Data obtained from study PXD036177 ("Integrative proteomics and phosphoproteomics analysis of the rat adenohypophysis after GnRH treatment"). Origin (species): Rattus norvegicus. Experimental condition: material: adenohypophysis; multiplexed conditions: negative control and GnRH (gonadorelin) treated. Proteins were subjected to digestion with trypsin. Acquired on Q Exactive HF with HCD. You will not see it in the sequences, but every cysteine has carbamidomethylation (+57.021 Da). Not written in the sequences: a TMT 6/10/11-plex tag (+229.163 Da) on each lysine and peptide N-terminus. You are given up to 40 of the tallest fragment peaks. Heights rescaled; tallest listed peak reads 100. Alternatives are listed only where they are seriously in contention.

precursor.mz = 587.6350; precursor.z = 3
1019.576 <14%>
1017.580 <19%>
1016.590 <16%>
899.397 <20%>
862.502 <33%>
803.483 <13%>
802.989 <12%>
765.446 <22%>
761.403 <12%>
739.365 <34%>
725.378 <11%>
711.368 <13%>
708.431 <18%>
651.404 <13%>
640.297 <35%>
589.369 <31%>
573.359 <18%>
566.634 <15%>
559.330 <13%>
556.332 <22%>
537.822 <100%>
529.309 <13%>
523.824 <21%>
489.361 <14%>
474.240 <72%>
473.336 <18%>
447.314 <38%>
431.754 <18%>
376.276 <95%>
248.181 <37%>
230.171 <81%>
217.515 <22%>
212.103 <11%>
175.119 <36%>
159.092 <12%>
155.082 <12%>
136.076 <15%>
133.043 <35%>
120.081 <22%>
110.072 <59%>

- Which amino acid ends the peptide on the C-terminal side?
  K, that is, lysine.

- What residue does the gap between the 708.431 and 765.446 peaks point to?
  Taking the difference yields 57.015, in agreement with glycine (G), residue mass 57.021.

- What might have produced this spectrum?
    YSCVCPGGGFAK 99%

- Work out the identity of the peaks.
  y1 at 376.276; y2 at 447.314; y4 at 651.404; y5 at 708.431; y6 at 765.446; y7 at 862.502; y7++ at 431.754; b3 at 640.297; b4 at 739.365; b5 at 899.397; a4 at 711.368; int. PGG at 212.103; imm(F) at 120.081; imm(C(cam)) at 133.043; imm(Y) at 136.076; tag ion at 230.171

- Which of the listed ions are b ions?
  b3, b4 and b5.

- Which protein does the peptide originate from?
  FAT atypical cadherin 1 (Fat1, A0A8I6AQL3), residues 3838 to 3849.

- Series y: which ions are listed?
  y1, y2, y4, y5, y6 and y7.